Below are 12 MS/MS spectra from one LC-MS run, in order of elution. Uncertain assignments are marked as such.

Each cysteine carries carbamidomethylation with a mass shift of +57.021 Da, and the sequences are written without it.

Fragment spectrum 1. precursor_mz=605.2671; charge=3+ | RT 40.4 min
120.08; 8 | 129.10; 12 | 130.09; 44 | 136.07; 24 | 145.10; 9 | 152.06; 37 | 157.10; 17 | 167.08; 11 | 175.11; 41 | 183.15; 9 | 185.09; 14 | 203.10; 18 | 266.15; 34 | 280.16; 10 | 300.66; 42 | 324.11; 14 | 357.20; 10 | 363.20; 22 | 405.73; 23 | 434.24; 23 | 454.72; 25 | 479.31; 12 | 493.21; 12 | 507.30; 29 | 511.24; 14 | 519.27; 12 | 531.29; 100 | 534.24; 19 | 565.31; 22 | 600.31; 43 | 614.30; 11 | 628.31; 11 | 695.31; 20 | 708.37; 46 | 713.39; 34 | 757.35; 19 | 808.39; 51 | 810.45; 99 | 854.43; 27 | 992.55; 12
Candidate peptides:
  TTSQAHS[+79.9663]LPLS[+79.9663]PASTR | 90%
  TTS[+79.9663]QAHSLPLS[+79.9663]PASTR | 5%
Too few site-determining ions to place the modification firmly.
PTMs: phosphorylation on S7 and phosphorylation on S11 | Formula: C69H118N22O31P2 | Explained intensity: 60% | Source protein: Nuclear factor NF-kappa-B p105 subunit (NFKB1, P19838) | Position in protein: 897-912
Peak labels, assuming the first:
175.11  a2
185.09  b2-H2O
203.10  b2
266.15  y5 2+
300.66  y6-H3PO4 2+
357.20  y7-H3PO4 2+
363.20  y3
405.73  y8-H3PO4 2+
434.24  y4
454.72  y8 2+
493.21  b9-H2O 2+
531.29  y5
600.31  y6-H3PO4
614.30  y11-H3PO4 2+
695.31  b7-H3PO4
713.39  y7-H3PO4
808.39  b8-H3PO4
810.45  y8-H3PO4

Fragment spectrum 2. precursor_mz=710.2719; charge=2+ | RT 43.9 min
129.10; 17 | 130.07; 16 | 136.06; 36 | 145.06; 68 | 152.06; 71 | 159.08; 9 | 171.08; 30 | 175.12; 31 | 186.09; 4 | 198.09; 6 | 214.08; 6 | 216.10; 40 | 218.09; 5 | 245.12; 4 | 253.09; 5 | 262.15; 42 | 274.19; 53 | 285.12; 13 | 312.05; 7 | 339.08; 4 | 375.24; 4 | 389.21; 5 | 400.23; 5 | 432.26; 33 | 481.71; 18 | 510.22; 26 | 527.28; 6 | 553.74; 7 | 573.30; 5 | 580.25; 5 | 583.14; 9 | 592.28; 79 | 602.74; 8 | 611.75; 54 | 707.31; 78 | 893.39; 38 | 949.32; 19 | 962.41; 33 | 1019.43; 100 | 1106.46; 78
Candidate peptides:
  SGASGS[+79.9663]WDCGLSR | 99%
PTMs: phosphorylation on S6 | Formula: C53H83N18O24PS | Explained intensity: 65% | Source protein: Docking protein 1 (DOK1, Q99704) | Position in protein: 455-467
Peak labels:
145.06  b2
175.12  y1
198.09  b3-H2O
216.10  b3
245.12  y2-NH3
262.15  y2
285.12  b4-H2O
375.24  y3
432.26  y4
481.71  y8-H3PO4 2+
510.22  y9-H3PO4 2+
553.74  y10-H3PO4 2+
592.28  y5
707.31  y6
893.39  y7
962.41  y8-H3PO4
1019.43  y9-H3PO4
1106.46  y10-H3PO4

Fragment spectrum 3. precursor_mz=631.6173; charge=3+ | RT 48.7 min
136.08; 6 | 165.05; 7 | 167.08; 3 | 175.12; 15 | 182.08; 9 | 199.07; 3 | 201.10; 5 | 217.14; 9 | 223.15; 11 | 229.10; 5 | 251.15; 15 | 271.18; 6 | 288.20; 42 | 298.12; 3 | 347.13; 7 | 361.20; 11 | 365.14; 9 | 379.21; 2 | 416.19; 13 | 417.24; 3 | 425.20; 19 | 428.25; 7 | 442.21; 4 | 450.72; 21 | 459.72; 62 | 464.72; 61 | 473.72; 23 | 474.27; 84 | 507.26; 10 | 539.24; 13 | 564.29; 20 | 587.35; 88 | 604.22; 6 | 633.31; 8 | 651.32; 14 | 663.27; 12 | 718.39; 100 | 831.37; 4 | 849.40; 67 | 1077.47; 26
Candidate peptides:
  HLQQGSES[+79.9663]PMMIGELR | 98%
PTMs: phosphorylation on S8 | Formula: C75H126N23O28PS2 | Explained intensity: 63% | Source protein: Ubiquitin carboxyl-terminal hydrolase 24 (USP24, Q9UPU5) | Position in protein: 2597-2612
Peak labels:
175.12  y1
201.10  int PM-CO
223.15  a2
229.10  int PM
251.15  b2
271.18  y2-NH3
288.20  y2
361.20  b3-H2O
379.21  b3
417.24  y3
425.20  b8-H3PO4 2+
473.72  b9-H3PO4 2+
474.27  y4
507.26  b4
539.24  b10-H3PO4 2+
564.29  b5
587.35  y5
633.31  b6-H2O
651.32  b6
718.39  y6
1077.47  b10-H3PO4

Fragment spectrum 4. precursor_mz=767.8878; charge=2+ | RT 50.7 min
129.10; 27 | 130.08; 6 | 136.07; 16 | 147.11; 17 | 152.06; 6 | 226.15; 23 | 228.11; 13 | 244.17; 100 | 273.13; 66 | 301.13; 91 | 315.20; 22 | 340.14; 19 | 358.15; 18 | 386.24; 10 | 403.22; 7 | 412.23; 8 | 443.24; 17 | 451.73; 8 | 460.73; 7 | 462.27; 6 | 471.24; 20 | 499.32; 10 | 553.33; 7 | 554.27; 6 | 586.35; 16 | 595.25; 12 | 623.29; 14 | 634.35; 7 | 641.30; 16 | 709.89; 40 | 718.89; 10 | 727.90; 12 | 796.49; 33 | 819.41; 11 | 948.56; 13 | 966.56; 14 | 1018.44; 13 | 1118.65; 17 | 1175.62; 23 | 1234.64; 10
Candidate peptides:
  HYGITS[+79.9663]PISLAAPK | 90%
  HYGIT[+79.9663]SPISLAAPK | 10%
Too few site-determining ions to place the modification firmly.
PTMs: phosphorylation on S6 | Formula: C67H108N17O22P | Explained intensity: 71% | Source protein: Poly(A) polymerase alpha (PAPOLA, P51003) | Position in protein: 19-32
Peak labels, assuming the first:
129.10  y1-H2O
130.08  y1-NH3
147.11  y1
226.15  y2-H2O
244.17  y2
273.13  a2
301.13  b2
315.20  y3
340.14  b3-H2O
358.15  b3
386.24  y4
443.24  a4
471.24  b4
499.32  y5
553.33  int PISLAA
554.27  b5-H2O
586.35  y6
641.30  b6-H3PO4
796.49  y8
966.56  y10-H3PO4
1018.44  b9-H2O
1234.64  y12

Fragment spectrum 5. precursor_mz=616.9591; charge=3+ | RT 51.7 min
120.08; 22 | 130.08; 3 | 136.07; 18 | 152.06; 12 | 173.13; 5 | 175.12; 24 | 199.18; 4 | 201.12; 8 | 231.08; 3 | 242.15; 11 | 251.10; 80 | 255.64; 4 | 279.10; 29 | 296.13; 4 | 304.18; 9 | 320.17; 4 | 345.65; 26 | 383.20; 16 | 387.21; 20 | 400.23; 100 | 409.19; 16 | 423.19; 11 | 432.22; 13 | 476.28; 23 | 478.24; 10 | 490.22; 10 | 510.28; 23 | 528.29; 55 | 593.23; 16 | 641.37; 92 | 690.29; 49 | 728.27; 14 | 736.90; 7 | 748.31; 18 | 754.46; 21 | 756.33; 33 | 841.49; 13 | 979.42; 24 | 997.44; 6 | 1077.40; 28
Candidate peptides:
  DYASHLS[+79.9663]PGSIIQPQR | 90%
  DYAS[+79.9663]HLSPGSIIQPQR | 5%
Too few site-determining ions to place the modification firmly.
PTMs: phosphorylation on S7 | Formula: C77H122N23O28P | Explained intensity: 63% | Source protein: Nuclear receptor corepressor 2 (NCOR2, Q9Y618) | Position in protein: 48-63
Peak labels, assuming the first:
173.13  int SI-CO
175.12  y1
201.12  int SI
242.15  int IQ
251.10  a2
279.10  b2
296.13  int ASH
383.20  y3-NH3
400.23  y3
510.28  y4-H2O
528.29  y4
641.37  y5
736.90  y14-H3PO4 2+
754.46  y6
756.33  b7-H3PO4
841.49  y7
997.44  b10-H3PO4
1077.40  b10-H2O

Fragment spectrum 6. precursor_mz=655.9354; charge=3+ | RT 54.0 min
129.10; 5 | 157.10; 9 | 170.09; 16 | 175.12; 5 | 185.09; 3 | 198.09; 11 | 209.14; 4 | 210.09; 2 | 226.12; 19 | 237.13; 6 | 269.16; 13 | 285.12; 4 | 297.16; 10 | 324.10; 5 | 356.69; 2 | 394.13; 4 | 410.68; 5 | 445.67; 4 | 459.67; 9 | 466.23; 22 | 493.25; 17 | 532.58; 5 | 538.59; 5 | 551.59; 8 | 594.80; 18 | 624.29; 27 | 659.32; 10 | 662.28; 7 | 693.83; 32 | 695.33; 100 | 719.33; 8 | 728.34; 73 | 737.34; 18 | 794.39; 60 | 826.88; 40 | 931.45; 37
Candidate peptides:
  VGS[+79.9663]ASS[+79.9663]EGSIHVAMGNFR | 95%
  VGS[+79.9663]AS[+79.9663]SEGSIHVAMGNFR | 5%
Too few site-determining ions to place the modification firmly.
PTMs: phosphorylation on S3 and phosphorylation on S6 | Formula: C75H122N24O32P2S | Explained intensity: 65% | Source protein: RAS protein activator like-3 (RASAL3, Q86YV0) | Position in protein: 162-179
Peak labels, assuming the first:
129.10  a2
157.10  b2
175.12  y1
209.14  int HV-CO
226.12  b3-H3PO4
237.13  int HV
297.16  b4-H3PO4
324.10  b3
466.23  y8 2+
493.25  y4
594.80  y11 2+
624.29  y5
659.32  y12 2+
693.83  y13-H3PO4 2+
695.33  y6
737.34  y14-H3PO4 2+
794.39  y7
931.45  y8

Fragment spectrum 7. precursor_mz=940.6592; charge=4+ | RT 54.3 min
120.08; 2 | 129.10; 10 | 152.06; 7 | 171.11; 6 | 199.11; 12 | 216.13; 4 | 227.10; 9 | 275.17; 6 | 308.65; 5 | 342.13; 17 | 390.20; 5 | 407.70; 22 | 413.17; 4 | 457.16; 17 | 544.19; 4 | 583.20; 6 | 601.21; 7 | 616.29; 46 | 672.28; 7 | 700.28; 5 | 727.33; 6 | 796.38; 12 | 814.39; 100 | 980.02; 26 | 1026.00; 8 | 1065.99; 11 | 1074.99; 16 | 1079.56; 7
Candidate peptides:
  SKPS[+79.9663]S[+79.9663]PVVSEKEFNLDDNIPEDDSGVPTPEDAGK | 25%
  SKPSS[+79.9663]PVVS[+79.9663]EKEFNLDDNIPEDDSGVPTPEDAGK | 20%
  SKPS[+79.9663]SPVVS[+79.9663]EKEFNLDDNIPEDDSGVPTPEDAGK | 5%
  S[+79.9663]KPSS[+79.9663]PVVSEKEFNLDDNIPEDDSGVPTPEDAGK | 5%
Too few site-determining ions to place the modification firmly.
Peak labels, assuming the first:
120.08  immonium F
129.10  y1-H2O
199.11  b2-NH3
216.13  b2
227.10  int PE
275.17  y3
308.65  y6 2+
342.13  int PED
390.20  y4
407.70  y8 2+
413.17  int PEDA
457.16  int PEDD
544.19  int PEDDS
601.21  int PEDDSG
616.29  y6
796.38  y8-H2O
814.39  y8
1074.99  b19-H3PO4 2+

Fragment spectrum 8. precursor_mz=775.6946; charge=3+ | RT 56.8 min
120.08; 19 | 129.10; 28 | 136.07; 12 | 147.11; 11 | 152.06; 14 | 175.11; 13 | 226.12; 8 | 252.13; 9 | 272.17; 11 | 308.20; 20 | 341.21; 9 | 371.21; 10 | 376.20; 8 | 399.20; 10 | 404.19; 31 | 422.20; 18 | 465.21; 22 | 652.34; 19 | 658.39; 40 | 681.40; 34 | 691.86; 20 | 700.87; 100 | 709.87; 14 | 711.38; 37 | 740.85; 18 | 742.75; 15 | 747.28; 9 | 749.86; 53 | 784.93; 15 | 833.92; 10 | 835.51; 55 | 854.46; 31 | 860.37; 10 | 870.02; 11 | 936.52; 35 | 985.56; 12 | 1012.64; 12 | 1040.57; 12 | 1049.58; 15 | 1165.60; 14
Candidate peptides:
  SS[+79.9663]PPAPPLPPGSGS[+79.9663]PGTPQALPR | 60%
  S[+79.9663]SPPAPPLPPGSGS[+79.9663]PGTPQALPR | 20%
  SS[+79.9663]PPAPPLPPGS[+79.9663]GSPGTPQALPR | 5%
Too few site-determining ions to place the modification firmly.
Source protein: SH3 domain-binding protein 1 (SH3BP1, Q9Y3L3) | Position in protein: 585-607
Peak labels, assuming the first:
252.13  int PPG
272.17  y2
308.20  int PPL
341.21  y6 2+
422.20  b5-H3PO4
652.34  y14-H3PO4 2+
681.40  y6
700.87  y15-H3PO4 2+
740.85  y15-H2O 2+
749.86  y15 2+
854.46  y18-H3PO4 2+
936.52  y9

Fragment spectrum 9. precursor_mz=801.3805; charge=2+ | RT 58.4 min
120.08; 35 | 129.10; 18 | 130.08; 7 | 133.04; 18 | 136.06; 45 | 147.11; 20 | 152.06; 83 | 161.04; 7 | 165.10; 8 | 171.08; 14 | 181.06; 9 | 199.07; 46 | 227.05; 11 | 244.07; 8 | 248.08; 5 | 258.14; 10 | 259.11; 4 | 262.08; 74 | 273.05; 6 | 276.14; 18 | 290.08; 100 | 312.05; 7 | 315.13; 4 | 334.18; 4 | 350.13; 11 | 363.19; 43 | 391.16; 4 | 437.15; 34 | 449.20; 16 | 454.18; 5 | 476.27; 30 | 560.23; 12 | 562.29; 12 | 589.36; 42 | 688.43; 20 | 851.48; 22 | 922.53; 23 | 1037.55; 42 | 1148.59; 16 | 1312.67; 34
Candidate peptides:
  CEFQDAYVLLSEK | 99%
PTMs: only the fixed ones | Formula: C71H108N16O24S | Explained intensity: 68% | Source protein: 60 kDa heat shock protein, mitochondrial (HSPD1, P10809) | Position in protein: 237-249
Peak labels:
120.08  immonium F
129.10  y1-H2O
130.08  y1-NH3
133.04  a1
147.11  y1
258.14  y2-H2O
262.08  a2
290.08  b2
315.13  int QDA
334.18  int AYV
350.13  int DAY
363.19  y3
391.16  int FQD
437.15  b3
449.20  int DAYV
476.27  y4
589.36  y5
688.43  y6
851.48  y7
922.53  y8
1037.55  y9
1148.59  y10-NH3
1312.67  y11

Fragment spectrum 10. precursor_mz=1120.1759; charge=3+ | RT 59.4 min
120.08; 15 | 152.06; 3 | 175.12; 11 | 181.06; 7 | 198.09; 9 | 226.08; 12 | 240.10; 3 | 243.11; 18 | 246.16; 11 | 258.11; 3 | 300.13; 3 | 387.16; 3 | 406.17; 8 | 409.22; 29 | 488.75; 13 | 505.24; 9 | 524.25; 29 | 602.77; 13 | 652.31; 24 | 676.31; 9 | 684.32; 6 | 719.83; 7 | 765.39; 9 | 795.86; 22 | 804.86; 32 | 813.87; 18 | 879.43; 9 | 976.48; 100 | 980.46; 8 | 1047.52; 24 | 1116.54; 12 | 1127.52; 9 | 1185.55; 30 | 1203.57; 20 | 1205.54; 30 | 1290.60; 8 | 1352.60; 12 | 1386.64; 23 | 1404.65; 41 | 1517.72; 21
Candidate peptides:
  QNPTVGSHCAGLFSTSVLGGSSS[+79.9663]APNLQDYAR | 75%
  QNPTVGSHCAGLFSTSVLGGSS[+79.9663]SAPNLQDYAR | 10%
Too few site-determining ions to place the modification firmly.
Source protein: Inositol hexakisphosphate and diphosphoinositol-pentakisphosphate kinase 2 (PPIP5K2, O43314) | Position in protein: 1052-1083
Peak labels, assuming the first:
120.08  immonium F
175.12  y1
226.08  b2-NH3
243.11  b2
246.16  y2
409.22  y3
488.75  y8 2+
524.25  y4
602.77  b12-H2O 2+
652.31  y5
676.31  b13-H2O 2+
719.83  b14-H2O 2+
765.39  y6
813.87  b16-H2O 2+
879.43  y7
976.48  y8
1047.52  y9
1116.54  y10-H3PO4
1203.57  y11-H3PO4
1205.54  b12-NH3
1290.60  y12-H3PO4
1352.60  b13-NH3
1404.65  y14-H3PO4
1517.72  y15-H3PO4

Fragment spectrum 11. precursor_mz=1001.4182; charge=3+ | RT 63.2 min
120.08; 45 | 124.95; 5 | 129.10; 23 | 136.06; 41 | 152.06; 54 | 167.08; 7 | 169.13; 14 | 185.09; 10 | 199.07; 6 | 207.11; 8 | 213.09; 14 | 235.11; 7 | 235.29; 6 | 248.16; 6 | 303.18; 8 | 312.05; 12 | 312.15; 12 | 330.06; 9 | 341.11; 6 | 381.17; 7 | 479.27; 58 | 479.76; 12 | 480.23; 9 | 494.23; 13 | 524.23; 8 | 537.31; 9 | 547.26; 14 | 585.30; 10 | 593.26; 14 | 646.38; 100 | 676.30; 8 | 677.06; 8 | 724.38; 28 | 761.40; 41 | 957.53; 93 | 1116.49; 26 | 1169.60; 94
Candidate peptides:
  RQFDEES[+79.9663]LESFS[+79.9663]SMPDPVDPTTVTK | 35%
  RQFDEES[+79.9663]LES[+79.9663]FSSMPDPVDPTTVTK | 30%
  RQFDEES[+79.9663]LESFSS[+79.9663]MPDPVDPTTVTK | 25%
Too few site-determining ions to place the modification firmly.
Source protein: Pericentriolar material 1 protein (PCM1, Q15154) | Position in protein: 1251-1275
Peak labels, assuming the first:
120.08  immonium F
129.10  y1-H2O
185.09  int PD-CO
207.11  int SF-CO
213.09  int PD
235.11  int SF
248.16  y2
312.15  int DPV
479.27  y9 2+
494.23  b8-H3PO4 2+
524.23  int PDPVD
547.26  b4
585.30  y11 2+
646.38  y6
676.30  b5
761.40  y7
957.53  y9
1116.49  b9-H3PO4
1169.60  y11

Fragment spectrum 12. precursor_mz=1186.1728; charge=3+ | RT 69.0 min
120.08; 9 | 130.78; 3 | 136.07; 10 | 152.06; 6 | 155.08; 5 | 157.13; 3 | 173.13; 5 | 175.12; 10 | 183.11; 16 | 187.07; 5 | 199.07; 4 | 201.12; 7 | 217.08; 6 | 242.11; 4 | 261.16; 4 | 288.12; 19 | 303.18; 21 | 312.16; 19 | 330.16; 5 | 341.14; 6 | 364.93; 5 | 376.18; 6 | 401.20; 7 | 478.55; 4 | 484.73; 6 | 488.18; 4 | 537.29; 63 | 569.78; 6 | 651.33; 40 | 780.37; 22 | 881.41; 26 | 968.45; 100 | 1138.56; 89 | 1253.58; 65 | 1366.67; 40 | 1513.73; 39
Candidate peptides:
  LSEAACEDEDSAS[+79.9663]EGLGELFLDGLSTENPHGAR | 45%
  LSEAACEDEDS[+79.9663]ASEGLGELFLDGLSTENPHGAR | 45%
Too few site-determining ions to place the modification firmly.
Source protein: Tetratricopeptide repeat protein 4 (TTC4, O95801) | Position in protein: 233-265
Peak labels, assuming the first:
120.08  immonium F
173.13  a2
175.12  y1
183.11  b2-H2O
187.07  int EG
199.07  int SE-H2O
201.12  b2
217.08  int SE
261.16  int LF
288.12  int SEA
303.18  y3
312.16  b3-H2O
330.16  b3
341.14  int ENP
401.20  b4
484.73  y9 2+
537.29  y5
569.78  y11 2+
651.33  y6
780.37  y7
881.41  y8
968.45  y9
1138.56  y11
1253.58  y12
1366.67  y13
1513.73  y14

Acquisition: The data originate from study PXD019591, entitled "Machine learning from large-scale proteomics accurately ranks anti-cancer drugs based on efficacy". The biological material was derived from Homo sapiens. For digestion, trypsin was used. Acquisition instrument: Q Exactive Plus.